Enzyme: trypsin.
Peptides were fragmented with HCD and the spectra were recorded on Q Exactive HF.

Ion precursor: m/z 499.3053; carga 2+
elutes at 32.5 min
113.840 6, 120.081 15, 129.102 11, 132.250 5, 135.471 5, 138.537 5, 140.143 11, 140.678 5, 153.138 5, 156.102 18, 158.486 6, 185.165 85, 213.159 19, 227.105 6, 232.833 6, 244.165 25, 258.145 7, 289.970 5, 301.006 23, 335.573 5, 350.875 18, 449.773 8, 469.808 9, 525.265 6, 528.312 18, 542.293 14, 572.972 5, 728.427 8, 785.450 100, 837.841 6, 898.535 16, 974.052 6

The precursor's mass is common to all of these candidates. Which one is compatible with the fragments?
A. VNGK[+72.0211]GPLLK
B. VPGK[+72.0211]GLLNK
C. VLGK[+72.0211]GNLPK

C - VLGK[+72.0211]GNLPK.

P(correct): 0.90
Fragment matches: y1-H2O = 129.102; a2 = 185.165; b2 = 213.159; y2 = 244.165; int(GK[+72.0211]) = 258.145; y8²⁺ = 449.773; y5 = 528.312; y6 = 728.427; y7 = 785.450; y8 = 898.535